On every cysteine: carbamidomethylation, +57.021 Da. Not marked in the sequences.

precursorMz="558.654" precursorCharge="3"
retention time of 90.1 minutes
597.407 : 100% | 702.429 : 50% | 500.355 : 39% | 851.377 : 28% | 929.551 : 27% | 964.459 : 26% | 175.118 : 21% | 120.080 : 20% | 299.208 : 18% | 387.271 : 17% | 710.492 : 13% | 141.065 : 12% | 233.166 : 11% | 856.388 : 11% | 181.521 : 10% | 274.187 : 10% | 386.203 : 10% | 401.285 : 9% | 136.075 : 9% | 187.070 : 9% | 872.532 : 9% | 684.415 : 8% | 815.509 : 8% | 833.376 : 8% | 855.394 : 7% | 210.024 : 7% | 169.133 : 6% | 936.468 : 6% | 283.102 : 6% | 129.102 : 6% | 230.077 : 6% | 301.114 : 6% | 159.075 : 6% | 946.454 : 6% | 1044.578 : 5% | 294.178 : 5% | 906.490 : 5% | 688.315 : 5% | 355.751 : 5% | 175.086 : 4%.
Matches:
1. IKDDESYILPVLLR - 99%
Chemical formula: C77H128N18O23 | Explained intensity: 50% | Protein: Iron-sulfur cluster biosynthesis family protein (KIW84_035019, A0A9D4Y1R8) | Location: 297-310 | Species: Pisum sativum | Order not fixed by the main ion series: I1-S6
Marked peaks:
597.407 : 100% <y5> | 702.429 : 50% <?> | 500.355 : 39% <y4> | 851.377 : 28% <b7> | 929.551 : 27% <?> | 964.459 : 26% <b8> | 175.118 : 21% <y1> | 120.080 : 20% <?> | 299.208 : 18% <y5++> | 387.271 : 17% <?> | 710.492 : 13% <y6> | 141.065 : 12% <?> | 233.166 : 11% <?> | 856.388 : 11% <?> | 181.521 : 10% <?> | 274.187 : 10% <?> | 386.203 : 10% <?> | 401.285 : 9% <y3> | 136.075 : 9% <imm. Y> | 187.070 : 9% <?> | 872.532 : 9% <?> | 684.415 : 8% <?> | 815.509 : 8% <?> | 833.376 : 8% <?> | 855.394 : 7% <?> | 210.024 : 7% <?> | 169.133 : 6% <?> | 936.468 : 6% <a8> | 283.102 : 6% <?> | 129.102 : 6% <?> | 230.077 : 6% <?> | 301.114 : 6% <?> | 159.075 : 6% <?> | 946.454 : 6% <b8-H2O> | 1044.578 : 5% <?> | 294.178 : 5% <?> | 906.490 : 5% <?> | 688.315 : 5% <b6> | 355.751 : 5% <y6++> | 175.086 : 4% <?>.

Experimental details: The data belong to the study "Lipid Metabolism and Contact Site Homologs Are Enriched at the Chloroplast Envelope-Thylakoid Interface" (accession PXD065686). The material is from Lathyrus oleraceus. Pea chloroplasts were lysed, and membranes were separated on discontinuous then continuous sucrose gradients. Fractions were TCA-precipitated, gel-loaded and digested in-gel with trypsin. Peptides were run by nano-LC-MS/MS on a CSH C18 column with an Orbitrap Eclipse and searched with Mascot. The sample: material: chloroplast membrane fraction; extract: sucrose gradient membrane fraction, in-gel tryptic digest. The peptides result from digestion with trypsin. Source instrument: Orbitrap Eclipse.